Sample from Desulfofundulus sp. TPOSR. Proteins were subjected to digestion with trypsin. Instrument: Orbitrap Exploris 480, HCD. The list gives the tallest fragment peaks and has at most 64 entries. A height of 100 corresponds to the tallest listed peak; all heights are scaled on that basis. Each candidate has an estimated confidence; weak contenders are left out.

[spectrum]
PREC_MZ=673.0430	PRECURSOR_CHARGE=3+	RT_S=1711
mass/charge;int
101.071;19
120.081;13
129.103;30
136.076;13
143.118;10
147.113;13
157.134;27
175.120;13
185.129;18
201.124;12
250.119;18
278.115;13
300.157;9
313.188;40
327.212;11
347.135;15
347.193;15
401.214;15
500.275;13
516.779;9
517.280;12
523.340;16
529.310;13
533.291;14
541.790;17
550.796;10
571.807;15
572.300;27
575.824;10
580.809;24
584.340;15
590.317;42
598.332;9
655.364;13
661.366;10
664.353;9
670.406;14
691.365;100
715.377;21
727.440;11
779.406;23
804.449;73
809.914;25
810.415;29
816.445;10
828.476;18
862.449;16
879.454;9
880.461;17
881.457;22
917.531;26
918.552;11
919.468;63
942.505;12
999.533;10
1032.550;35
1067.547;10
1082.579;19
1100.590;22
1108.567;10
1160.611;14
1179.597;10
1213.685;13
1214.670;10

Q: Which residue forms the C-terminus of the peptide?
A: That is lysine (K).

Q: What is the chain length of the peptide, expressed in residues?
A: Residue count: 20.

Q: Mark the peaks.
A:
147.113: y1 +K
347.193: y3 +AE
533.291: y5 +SV
590.317: y6 +G
691.365: y7 +T
804.449: y8 +I
917.531: y9 +L
327.212: b3 +GLR
523.340: b5 +PV
670.406: b6 +F
828.476: b8 +GT
942.505: b9 +N
999.533: b10 +G
500.275: b10++
1100.590: b11 +T
550.796: b11++
1213.685: b12 +L
129.103: y1-H2O
572.300: y6-H2O
1082.579: b11-H2O
541.790: b11-H2O++
598.332: b12-H2O++
655.364: b13-NH3++
143.118: a2
120.081: imm F

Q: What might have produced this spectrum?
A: GLRPVFGTNGTLITGSVAEK - 99%
Probably mixed in: EVAVPDNLASEIPSYREK/3 at m/z 673.02, with b3 300.157, y6 779.406, y9 1108.567, y10 1179.597